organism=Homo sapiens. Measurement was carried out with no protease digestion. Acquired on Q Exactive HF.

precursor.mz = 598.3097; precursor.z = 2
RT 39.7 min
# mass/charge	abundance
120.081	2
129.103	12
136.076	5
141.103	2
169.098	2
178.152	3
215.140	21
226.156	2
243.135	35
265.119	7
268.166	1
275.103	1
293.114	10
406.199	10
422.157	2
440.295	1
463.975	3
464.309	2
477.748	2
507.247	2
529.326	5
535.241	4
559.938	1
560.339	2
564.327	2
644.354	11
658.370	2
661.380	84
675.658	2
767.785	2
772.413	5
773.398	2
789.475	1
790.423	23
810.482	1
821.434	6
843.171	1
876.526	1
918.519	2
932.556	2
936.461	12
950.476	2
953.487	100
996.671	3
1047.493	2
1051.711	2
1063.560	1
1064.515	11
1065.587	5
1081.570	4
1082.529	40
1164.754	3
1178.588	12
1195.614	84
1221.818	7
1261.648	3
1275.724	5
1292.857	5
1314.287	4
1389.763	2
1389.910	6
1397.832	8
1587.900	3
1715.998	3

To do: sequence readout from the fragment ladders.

The 2+ precursor at m/z 598.3097 corresponds to a neutral mass of 1194.605 Da.

Reading the y ions from the C-terminus, with water plus a proton (19.018) as the start:
y? 564.327: +545.309 = a gap of unknown composition
y? 661.380: +97.053 = P
y? 790.423: +129.043 = E
y? 953.487: +163.064 = Y
y? 1082.529: +129.042 = E
The whole peptide (MH+) lies 113.08 above the last y ion, matching L/I

b ladder, starting at 1.007 for a proton, read from the N-terminus:
b2 243.135: +242.128 = tentatively E + L/I, or K + N, order unknown
b3 406.199: +163.064 = Y
b4 535.241: +129.042 = E
b? 1063.560: +528.319 = a gap of unknown composition
MH+ minus water minus the last b ion: 114.04 = N

The complement of y 564.327 lies 431.27 from b 1063.560: a gap of unknown composition

Combined: LEYEP{431.27}N. These steps give only the mass of each gap. Read L as L or I.

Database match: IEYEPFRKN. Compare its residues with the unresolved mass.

FRK accounts for the 431.27 gap (calc. 431.264).
Whole peptide: calculated 1194.603 Da, measured 1194.605.

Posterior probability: 0.99
Explained peaks: 120.081 [imm. F], 136.076 [imm. Y], 215.140 [a2], 243.135 [b2], 265.119 [internal EY-28], 275.103 [internal EY-18], 293.114 [internal EY], 406.199 [b3], 422.157 [internal EYE], 507.247 [a4], 529.326 [internal PFRK], 535.241 [b4], 564.327 [y4], 644.354 [y5-17], 661.380 [y5], 772.413 [y6-18], 773.398 [y6-17], 790.423 [y6], 936.461 [y7-17], 953.487 [y7], 1063.560 [b8], 1064.515 [y8-18], 1082.529 [y8], 1195.614 [precursor]